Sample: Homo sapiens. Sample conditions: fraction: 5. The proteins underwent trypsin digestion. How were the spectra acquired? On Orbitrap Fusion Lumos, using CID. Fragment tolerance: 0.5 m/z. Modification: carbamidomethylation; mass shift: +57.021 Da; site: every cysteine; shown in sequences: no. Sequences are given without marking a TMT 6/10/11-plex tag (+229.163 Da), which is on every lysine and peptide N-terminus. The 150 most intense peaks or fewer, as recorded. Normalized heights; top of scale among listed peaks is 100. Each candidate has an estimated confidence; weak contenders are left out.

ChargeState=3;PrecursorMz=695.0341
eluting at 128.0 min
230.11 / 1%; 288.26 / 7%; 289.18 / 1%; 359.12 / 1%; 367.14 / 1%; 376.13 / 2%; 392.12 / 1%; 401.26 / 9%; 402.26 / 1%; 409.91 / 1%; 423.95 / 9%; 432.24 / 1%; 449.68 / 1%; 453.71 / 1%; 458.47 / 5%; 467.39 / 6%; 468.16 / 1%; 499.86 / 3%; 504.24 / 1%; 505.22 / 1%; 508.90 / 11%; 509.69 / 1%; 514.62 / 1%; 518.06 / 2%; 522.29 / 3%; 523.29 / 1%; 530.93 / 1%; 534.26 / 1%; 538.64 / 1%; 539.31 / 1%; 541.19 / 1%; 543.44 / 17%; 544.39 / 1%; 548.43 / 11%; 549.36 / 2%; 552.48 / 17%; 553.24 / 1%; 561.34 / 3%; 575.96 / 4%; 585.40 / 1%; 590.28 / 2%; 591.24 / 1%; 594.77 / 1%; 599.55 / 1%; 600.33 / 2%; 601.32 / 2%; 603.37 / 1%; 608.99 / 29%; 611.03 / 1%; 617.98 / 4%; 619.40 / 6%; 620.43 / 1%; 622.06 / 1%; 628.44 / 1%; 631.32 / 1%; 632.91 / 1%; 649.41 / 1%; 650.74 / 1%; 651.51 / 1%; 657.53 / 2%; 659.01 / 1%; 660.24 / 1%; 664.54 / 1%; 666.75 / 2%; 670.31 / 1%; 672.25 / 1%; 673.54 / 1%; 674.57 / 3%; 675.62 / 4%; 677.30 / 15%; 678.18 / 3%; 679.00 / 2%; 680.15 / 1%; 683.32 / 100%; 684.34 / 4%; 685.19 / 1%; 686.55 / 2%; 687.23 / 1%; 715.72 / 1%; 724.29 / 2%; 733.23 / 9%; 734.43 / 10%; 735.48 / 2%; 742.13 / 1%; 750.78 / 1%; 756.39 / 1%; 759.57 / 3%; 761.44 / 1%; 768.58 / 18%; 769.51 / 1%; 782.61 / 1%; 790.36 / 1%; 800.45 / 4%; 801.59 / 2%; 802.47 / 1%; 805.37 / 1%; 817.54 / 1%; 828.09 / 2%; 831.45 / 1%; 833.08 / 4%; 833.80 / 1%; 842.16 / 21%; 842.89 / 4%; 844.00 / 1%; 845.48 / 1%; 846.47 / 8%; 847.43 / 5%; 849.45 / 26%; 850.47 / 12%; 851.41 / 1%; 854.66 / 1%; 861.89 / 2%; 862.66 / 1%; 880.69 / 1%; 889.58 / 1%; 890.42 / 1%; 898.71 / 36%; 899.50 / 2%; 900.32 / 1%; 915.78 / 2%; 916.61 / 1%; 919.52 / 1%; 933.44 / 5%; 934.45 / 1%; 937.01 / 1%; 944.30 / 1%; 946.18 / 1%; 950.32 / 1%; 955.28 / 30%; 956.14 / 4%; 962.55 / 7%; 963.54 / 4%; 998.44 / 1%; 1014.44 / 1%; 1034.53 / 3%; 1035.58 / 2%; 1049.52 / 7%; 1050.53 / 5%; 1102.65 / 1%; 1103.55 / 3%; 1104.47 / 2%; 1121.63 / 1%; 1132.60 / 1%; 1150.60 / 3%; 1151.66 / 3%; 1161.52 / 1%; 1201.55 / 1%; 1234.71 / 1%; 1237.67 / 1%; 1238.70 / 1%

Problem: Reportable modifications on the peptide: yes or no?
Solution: No.

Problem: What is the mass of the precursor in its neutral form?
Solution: Using (m/z − 1.00728) × 3, the mass is 2082.080 Da.

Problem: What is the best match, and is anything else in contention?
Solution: EYPNLSTSLDDAFLLR (99%)

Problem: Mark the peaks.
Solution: 288.26 -> y2, 401.26 -> y3, 402.26 -> y3 M+1, 423.95 -> b5++, 522.29 -> b2, 523.29 -> b2 M+1, 548.43 -> y4, 549.36 -> y4 M+1, 552.48 -> b8-H2O++, 561.34 -> b8++, 575.96 -> y10++, 608.99 -> b9-H2O++, 617.98 -> b9++, 733.23 -> y13++ or b11++, 734.43 -> y6, 735.48 -> y6 M+1, 759.57 -> b12-H2O++, 768.58 -> b12++, 833.08 -> b13-H2O++, 842.16 -> b13++, 846.47 -> b5, 847.43 -> b5 M+1, 849.45 -> y7, 850.47 -> y7 M+1, 898.71 -> b14++, 933.44 -> b6, 934.45 -> b6 M+1, 955.28 -> b15++, 962.55 -> y8, 963.54 -> y8 M+1, 1034.53 -> b7, 1035.58 -> b7 M+1, 1049.52 -> y9, 1050.53 -> y9 M+1, 1103.55 -> b8-H2O, 1104.47 -> b8-H2O M+1, 1150.60 -> y10, 1151.66 -> y10 M+1